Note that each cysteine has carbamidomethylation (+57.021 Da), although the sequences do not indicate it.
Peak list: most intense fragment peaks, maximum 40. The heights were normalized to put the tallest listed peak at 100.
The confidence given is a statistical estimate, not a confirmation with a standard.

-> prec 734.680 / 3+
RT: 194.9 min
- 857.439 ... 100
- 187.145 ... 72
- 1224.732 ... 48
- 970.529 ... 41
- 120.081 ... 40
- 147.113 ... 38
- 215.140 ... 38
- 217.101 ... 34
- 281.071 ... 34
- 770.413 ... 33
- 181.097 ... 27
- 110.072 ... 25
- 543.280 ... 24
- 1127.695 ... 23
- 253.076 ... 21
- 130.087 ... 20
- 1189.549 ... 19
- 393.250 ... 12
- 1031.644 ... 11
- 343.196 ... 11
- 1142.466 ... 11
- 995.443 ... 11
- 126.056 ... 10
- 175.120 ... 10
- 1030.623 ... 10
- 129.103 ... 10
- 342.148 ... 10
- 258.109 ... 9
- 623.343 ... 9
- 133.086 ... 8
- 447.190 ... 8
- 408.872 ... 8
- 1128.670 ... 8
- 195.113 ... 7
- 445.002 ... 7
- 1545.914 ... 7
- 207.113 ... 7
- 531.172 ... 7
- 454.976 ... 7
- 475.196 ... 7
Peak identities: 147.113: y1 +K, 393.250: y3 +FV, 623.343: y5 +TE, 770.413: y6 +F, 857.439: y7 +S, 970.529: y8 +I, 215.140: b2 +TI, 343.196: b3 +Q, 543.280: b5 +EA, 129.103: y1-H2O, 130.087: y1-NH3, 1142.466: b11-H2O, 187.145: a2, 258.109: internal QE, 120.081: Imm-F
ID: TIQEADQDGDSAISFTEFVK picked at isotope +1
Est. probability: 0.90
Elemental formula: C95H145N23O37
Explained intensity: 55%
Backbone bonds with an ion: 9 of 19
From protein: Calcineurin B homologous protein 1 (CHP1, Q99653)
Position in protein: 159-178
Organism: Homo sapiens
Precursor neutral mass: 2201.018 Da (M+1 peak)
Order not fixed by the main ion series: T1-I2, E4-A5, D6-A12, T16-E17, F18-V19

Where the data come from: The specimen is from Homo sapiens. Sample conditions: strain: HEK293T; material: cells; method: Q Exactive, data-dependent MS/MS. enzyme=trypsin. The fragments were produced by HCD.